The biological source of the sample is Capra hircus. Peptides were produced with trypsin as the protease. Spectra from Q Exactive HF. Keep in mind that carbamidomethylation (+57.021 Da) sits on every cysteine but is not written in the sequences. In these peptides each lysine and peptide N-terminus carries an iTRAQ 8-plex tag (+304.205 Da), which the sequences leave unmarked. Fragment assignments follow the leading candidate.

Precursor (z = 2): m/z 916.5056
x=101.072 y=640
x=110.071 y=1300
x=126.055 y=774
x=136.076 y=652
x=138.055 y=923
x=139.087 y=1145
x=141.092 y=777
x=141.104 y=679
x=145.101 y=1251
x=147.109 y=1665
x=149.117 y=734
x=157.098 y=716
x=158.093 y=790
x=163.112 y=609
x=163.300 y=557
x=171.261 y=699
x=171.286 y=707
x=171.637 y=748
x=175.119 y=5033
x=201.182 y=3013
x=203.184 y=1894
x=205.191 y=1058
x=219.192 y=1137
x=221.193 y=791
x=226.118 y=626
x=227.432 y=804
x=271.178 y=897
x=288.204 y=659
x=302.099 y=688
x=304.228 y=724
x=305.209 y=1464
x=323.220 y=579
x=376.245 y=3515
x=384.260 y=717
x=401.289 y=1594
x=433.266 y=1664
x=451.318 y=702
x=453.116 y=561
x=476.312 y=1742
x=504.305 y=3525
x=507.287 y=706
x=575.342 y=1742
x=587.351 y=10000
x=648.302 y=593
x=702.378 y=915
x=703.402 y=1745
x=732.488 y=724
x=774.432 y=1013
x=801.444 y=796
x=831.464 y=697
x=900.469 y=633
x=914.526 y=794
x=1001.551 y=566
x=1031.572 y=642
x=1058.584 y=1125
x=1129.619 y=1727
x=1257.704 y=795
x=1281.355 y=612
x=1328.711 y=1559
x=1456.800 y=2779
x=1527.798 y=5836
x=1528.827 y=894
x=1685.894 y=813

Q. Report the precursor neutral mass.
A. Computed: 1830.997 Da. Method: (m/z − 1.00728) × 2.

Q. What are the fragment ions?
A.
- 101.072: imm. Q
- 158.093: y1-NH3
- 175.119: y1
- 271.178: y2-NH3
- 288.204: y2
- 302.099: int(DGE)
- 376.245: b1
- 384.260: y3-NH3
- 401.289: y3
- 433.266: b2
- 476.312: a3
- 504.305: b3
- 575.342: b4
- 587.351: y5
- 702.378: y6
- 703.402: b5
- 774.432: b6
- 801.444: y7
- 831.464: b7
- 900.469: b8-H2O
- 914.526: y8
- 1001.551: y9
- 1031.572: b9
- 1058.584: y10
- 1129.619: y11
- 1328.711: y13
- 1456.800: y15
- 1527.798: b14-NH3

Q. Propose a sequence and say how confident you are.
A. AGAAQAGSLVDGELLR - 0.99